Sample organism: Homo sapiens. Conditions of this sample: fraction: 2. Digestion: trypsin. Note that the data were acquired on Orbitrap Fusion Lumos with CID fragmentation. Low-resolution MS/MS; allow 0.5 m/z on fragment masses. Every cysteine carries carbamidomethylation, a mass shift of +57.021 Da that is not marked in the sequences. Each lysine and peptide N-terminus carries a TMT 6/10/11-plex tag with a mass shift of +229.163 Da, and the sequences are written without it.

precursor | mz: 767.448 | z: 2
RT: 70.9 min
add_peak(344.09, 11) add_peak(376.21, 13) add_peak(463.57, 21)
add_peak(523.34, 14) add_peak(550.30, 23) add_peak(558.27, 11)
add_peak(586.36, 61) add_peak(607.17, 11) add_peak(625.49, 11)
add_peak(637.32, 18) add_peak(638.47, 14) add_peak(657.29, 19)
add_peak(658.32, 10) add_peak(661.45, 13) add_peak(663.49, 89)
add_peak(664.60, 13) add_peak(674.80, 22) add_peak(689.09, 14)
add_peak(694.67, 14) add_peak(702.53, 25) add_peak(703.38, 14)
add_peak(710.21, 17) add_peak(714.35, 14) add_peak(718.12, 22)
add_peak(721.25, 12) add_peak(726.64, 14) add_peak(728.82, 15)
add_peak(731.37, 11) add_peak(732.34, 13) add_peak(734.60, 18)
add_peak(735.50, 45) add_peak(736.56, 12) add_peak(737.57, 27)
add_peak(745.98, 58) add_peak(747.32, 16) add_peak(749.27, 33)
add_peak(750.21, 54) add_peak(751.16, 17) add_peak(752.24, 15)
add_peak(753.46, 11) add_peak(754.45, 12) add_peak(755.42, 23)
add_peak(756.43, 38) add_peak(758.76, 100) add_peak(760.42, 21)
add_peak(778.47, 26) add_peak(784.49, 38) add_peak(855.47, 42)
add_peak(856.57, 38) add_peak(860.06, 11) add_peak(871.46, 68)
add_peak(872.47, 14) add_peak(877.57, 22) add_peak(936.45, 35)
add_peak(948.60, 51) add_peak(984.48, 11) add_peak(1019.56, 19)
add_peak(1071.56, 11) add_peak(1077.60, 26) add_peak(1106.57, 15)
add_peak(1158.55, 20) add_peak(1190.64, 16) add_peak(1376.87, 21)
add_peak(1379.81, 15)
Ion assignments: prec-H2O++ (758.76); y4 (663.49); b6 (871.46); b3 (586.36); y7 (948.60); b5 (756.43); y5 (778.47); y8 (1077.60); y3 (550.30); y6 (877.57); y5-H2O (760.42); b9 (1158.55); b4 (657.29); y9 (1190.64); b6 iso1 (872.47); y4 iso1 (664.60); y1 (376.21); a3 (558.27); b8 (1071.56); b1 (344.09); b7 (984.48); b4 iso1 (658.32)
Call: NLEAVDISSK
Chance of being right: 99%
Other contenders: -
Modifications: only the fixed ones | Formula: C61[13C]8H118N14[15N]2O22 | Matched intensity: 43% | Backbone bonds with an ion: 9 of 9 | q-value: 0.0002 | Residues whose order the peaks leave open: none